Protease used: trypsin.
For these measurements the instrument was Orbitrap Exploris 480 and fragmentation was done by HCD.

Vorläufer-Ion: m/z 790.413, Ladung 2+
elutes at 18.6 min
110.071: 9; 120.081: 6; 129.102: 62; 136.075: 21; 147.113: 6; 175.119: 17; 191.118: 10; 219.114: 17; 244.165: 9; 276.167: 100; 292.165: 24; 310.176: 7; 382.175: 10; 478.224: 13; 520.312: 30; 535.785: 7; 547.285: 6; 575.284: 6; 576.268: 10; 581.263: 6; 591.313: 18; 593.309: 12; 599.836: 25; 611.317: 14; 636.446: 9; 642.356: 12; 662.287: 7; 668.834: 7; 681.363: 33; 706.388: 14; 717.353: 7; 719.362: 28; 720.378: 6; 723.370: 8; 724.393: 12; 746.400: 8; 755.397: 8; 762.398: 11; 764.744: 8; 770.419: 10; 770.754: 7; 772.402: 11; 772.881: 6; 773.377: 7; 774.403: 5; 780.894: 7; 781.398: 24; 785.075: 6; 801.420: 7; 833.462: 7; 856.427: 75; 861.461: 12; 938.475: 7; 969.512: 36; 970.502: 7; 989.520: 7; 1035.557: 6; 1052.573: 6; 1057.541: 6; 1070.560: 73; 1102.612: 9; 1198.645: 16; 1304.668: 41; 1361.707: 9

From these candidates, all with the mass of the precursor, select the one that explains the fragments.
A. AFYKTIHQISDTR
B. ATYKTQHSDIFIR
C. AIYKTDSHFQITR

Selected: A, AFYKTIHQISDTR.

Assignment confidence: secure, 99%
Assignments: 175.12 y1+, 276.17 y2+, 478.22 y4+, 591.31 y5+, 719.36 y6+, 856.43 y7+, 969.51 y8+, 1070.56 y9+, 535.79 y9++, 1198.65 y10+, 599.84 y10++, 1361.71 y11+, 681.36 y11++, 219.11 b2+, 382.18 b3+, 611.32 b5+, 724.39 b6+, 861.46 b7+, 989.52 b8+, 1102.61 b9+, 1304.67 b11+, 593.31 b5-H2O+, 706.39 b6-H2O+, 191.12 a2+, 833.46 a7+, 781.40 p-H2O++, 292.17 internal YK, 110.07 imm(H), 120.08 imm(F), 136.08 imm(Y)